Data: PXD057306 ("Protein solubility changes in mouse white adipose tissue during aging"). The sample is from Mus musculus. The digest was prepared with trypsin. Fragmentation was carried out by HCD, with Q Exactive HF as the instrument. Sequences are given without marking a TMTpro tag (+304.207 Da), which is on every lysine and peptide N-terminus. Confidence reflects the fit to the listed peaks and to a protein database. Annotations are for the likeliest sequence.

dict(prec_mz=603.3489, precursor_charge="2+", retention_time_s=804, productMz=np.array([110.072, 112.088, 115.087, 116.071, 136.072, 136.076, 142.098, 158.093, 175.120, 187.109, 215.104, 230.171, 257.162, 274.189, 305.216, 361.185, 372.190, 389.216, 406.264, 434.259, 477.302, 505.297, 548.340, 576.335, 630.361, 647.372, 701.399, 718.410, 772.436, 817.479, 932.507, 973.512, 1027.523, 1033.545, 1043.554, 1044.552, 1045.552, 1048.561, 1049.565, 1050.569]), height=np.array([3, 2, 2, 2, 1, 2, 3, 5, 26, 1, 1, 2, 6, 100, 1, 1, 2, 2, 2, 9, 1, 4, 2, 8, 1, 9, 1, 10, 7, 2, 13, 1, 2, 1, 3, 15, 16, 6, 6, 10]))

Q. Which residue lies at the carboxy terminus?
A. Arginine, written R.

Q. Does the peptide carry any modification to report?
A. None.

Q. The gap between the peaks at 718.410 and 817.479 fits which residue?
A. The match is valine (V): gap 99.069, residue mass 99.068.

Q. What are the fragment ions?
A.
mz,ion
175.120,y1
274.189,y2
389.216,y3
630.361,y6
701.399,y7
772.436,y8
434.259,b1
505.297,b2
576.335,b3
647.372,b4
718.410,b5
817.479,b6
932.507,b7
158.093,y1-NH3
257.162,y2-NH3
372.190,y3-NH3
406.264,a1
477.302,a2
548.340,a3
187.109,internal VD-CO
215.104,internal VD
112.088,R-NH3 immonium
305.216,whole tag

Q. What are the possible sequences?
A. EAAAAVDVR (very high)

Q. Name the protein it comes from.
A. Disco-interacting protein 2 homolog A (Dip2a, Q8BWT5), residues 1065 to 1073; it is shared, with other genes numbering 1.

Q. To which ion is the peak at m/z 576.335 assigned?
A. m/z 576.335 corresponds to b3, i.e. the first 3 residues (EAA), charge 1+.

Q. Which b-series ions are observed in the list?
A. b1, b2, b3, b4, b5, b6 and b7.